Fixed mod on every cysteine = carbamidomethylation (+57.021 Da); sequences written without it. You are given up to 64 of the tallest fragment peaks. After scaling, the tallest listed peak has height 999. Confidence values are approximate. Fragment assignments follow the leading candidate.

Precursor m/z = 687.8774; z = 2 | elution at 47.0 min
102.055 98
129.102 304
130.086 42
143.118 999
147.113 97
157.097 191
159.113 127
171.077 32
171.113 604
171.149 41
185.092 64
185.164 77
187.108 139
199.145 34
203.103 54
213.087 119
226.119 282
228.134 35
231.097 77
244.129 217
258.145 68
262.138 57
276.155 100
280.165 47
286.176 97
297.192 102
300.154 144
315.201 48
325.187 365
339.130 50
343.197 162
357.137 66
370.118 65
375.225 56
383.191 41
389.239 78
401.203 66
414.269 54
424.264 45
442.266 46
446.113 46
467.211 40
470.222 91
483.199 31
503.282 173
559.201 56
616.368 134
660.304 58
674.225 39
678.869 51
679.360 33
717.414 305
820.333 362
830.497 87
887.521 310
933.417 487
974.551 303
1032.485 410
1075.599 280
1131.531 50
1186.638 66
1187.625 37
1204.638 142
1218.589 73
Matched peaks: 102.055 (immonium E), 129.102 (y1-H2O), 130.086 (y1-NH3), 143.118 (a2), 147.113 (y1), 171.113 (b2), 203.103 (int ET-CO), 213.087 (int ET-H2O), 228.134 (int LN), 231.097 (int ET), 258.145 (y2-H2O), 276.155 (y2), 300.154 (b3), 383.191 (b4-H2O), 389.239 (y3), 401.203 (b4), 442.266 (int LTLN), 470.222 (b5-H2O), 503.282 (y4), 616.368 (y5), 678.869 (parent-H2O++), 679.360 (parent-NH3++), 717.414 (y6), 830.497 (y7), 887.521 (y8), 974.551 (y9), 1075.599 (y10), 1186.638 (y11-H2O), 1187.625 (y11-NH3), 1204.638 (y11)
Top hit: GIETSGLTLNLEK
Est. probability: 0.99
Not ruled out: none found
Mods: none | Molecular formula: C59H103N15O22 | Calculated mass: 1373.7402 Da | Mass error: +0.0 ppm | Bond coverage: 11 of 12 | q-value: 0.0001 | Protein: Dihydrolipoyl dehydrogenase (PSYICH_LOCUS2886, A0A9P0G820) | Position in protein: 107-119 | Neutral mass: 1373.740 Da | Residues the ladder does not order: G1-I2

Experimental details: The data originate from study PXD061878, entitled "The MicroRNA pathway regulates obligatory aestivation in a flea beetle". Sample from Psylliodes chrysocephalus. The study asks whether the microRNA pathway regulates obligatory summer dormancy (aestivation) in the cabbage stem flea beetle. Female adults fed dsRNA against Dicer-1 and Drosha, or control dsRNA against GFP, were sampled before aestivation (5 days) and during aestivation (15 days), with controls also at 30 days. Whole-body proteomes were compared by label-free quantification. Sample details: material: whole body, adult females (pool of 4). The proteins had been digested by trypsin. Spectra were acquired by HCD fragmentation; the instrument was Q Exactive.